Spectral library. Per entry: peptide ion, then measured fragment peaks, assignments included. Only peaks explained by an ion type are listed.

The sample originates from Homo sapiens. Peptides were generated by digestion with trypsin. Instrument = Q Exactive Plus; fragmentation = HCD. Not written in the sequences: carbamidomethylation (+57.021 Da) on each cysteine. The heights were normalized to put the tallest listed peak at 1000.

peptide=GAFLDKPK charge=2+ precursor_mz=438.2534
120.081 | 425 <imm F>
129.066 | 41 <b2>
129.103 | 1000 <y1-H2O>
130.087 | 56 <y1-NH3>
147.113 | 74 <y1>
226.155 | 58 <y2-H2O>
244.166 | 163 <y2>
276.134 | 33 <b3>
372.262 | 44 <y3>
374.219 | 27 <y6^2+>
487.287 | 96 <y4>
600.373 | 113 <y5>
747.440 | 44 <y6>
Reliability: 99%

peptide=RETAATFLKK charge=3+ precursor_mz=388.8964
120.081 | 424 <imm F>
129.103 | 1000 <y1-H2O>
130.087 | 161 <y1-NH3>
147.113 | 197 <y1>
257.199 | 47 <y2-H2O>
269.126 | 48 <b2-NH3>
275.208 | 187 <y2>
286.152 | 69 <b2>
345.225 | 51 <y6-H2O^2+>
359.205 | 59 <a3>
369.189 | 97 <b3-H2O>
387.199 | 199 <b3>
430.242 | 203 <a4>
458.236 | 453 <b4>
501.278 | 175 <b9-NH3^2+>
529.274 | 239 <b5>
535.362 | 121 <y4>
602.330 | 38 <a6>
612.314 | 63 <b6-H2O>
630.320 | 72 <b6>
636.408 | 66 <y5>
Reliability: 99%

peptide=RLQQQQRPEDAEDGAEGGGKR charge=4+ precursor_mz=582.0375
129.066 | 113 <int GA>
158.093 | 97 <y1-NH3>
173.092 | 141 <int AE-CO>
175.119 | 758 <y1>
186.124 | 85 <int GK>
201.087 | 76 <int AE>
209.132 | 143 <y4^2+>
237.643 | 265 <y5^2+>
293.159 | 354 <y6-H2O^2+>
302.164 | 87 <y6^2+>
417.259 | 177 <y4>
457.253 | 84 <y5-NH3>
469.768 | 116 <b7^2+>
474.280 | 1000 <y5>
585.315 | 169 <y6-H2O>
603.323 | 586 <y6>
631.820 | 135 <b10-NH3^2+>
640.330 | 881 <b10^2+>
674.360 | 97 <y7>
675.849 | 391 <b11^2+>
731.382 | 152 <y8>
740.370 | 362 <b12^2+>
789.375 | 107 <b13-NH3^2+>
797.884 | 454 <b13^2+>
817.882 | 102 <b14-NH3^2+>
826.394 | 564 <b14^2+>
846.404 | 85 <y9>
861.913 | 229 <b15^2+>
Reliability: 99%

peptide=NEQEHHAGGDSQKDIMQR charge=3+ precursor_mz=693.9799
175.119 | 566 <y1>
209.104 | 173 <int HA>
216.098 | 378 <a2>
226.083 | 186 <b2-H2O>
240.099 | 91 <int EQ-H2O>
244.094 | 267 <b2>
258.109 | 144 <int EQ>
275.126 | 153 <int HH>
303.179 | 119 <y2>
372.150 | 140 <b3>
395.716 | 141 <y6^2+>
434.220 | 282 <y3>
451.235 | 90 <y7-NH3^2+>
501.192 | 93 <b4>
503.263 | 303 <y8^2+>
538.212 | 124 <b10^2+>
547.303 | 698 <y4>
610.257 | 87 <a5>
617.797 | 169 <y11^2+>
638.250 | 123 <b5>
653.317 | 288 <y12^2+>
662.331 | 1000 <y5>
687.977 | 90 <prec-H2O^3+>
688.305 | 258 <prec-NH3^3+>
721.846 | 445 <y13^2+>
747.320 | 84 <a6>
767.317 | 84 <b14^2+>
775.309 | 127 <b6>
790.426 | 539 <y6>
846.376 | 121 <y15-NH3^2+>
854.895 | 104 <y15^2+>
910.414 | 195 <y16-NH3^2+>
918.487 | 87 <y7>
918.924 | 109 <y16^2+>
1005.514 | 145 <y8>
1075.417 | 142 <b10>
1234.584 | 208 <y11>
1305.626 | 178 <y12>
Reliability: 99%

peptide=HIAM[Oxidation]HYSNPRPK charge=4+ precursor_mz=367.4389
129.103 | 1000 <y1-H2O>
130.087 | 298 <y1-NH3>
136.076 | 412 <imm Y>
147.113 | 243 <y1>
223.157 | 184 <a2>
226.155 | 108 <y2-H2O>
244.166 | 98 <y2>
251.150 | 123 <b2>
322.188 | 56 <b3>
405.227 | 73 <b4-CH4SO>
497.320 | 98 <y4>
698.395 | 58 <y6>
Reliability: 99%

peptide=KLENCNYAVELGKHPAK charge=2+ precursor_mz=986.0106
129.103 | 341 <y1-H2O>
130.087 | 50 <y1-NH3>
141.102 | 44 <int PA-CO>
147.113 | 185 <y1>
169.097 | 78 <int PA>
218.150 | 135 <y2>
235.120 | 172 <int HP>
242.186 | 49 <b2>
275.081 | 44 <int NC>
297.192 | 68 <y3-H2O>
315.203 | 1000 <y3>
353.219 | 72 <b3-H2O>
371.230 | 119 <b3>
434.252 | 232 <y4-H2O>
452.262 | 249 <y4>
468.247 | 64 <b4-NH3>
485.272 | 52 <b4>
637.379 | 160 <y6>
750.465 | 125 <y7>
759.348 | 42 <b6>
819.908 | 388 <b14-H2O^2+>
865.424 | 66 <y15^2+>
879.508 | 136 <y8>
912.956 | 84 <b16^2+>
921.964 | 127 <y16^2+>
977.000 | 115 <prec-H2O^2+>
978.582 | 98 <y9>
993.449 | 82 <b8>
1049.613 | 172 <y10>
1092.516 | 90 <b9>
1212.676 | 78 <y11>
1221.559 | 81 <b10>
1326.723 | 70 <y12>
1334.647 | 68 <b11>
1486.748 | 67 <y13>
1519.760 | 101 <b13>
1600.802 | 71 <y14>
1638.812 | 198 <b14-H2O>
1656.825 | 65 <b14>
Reliability: 99%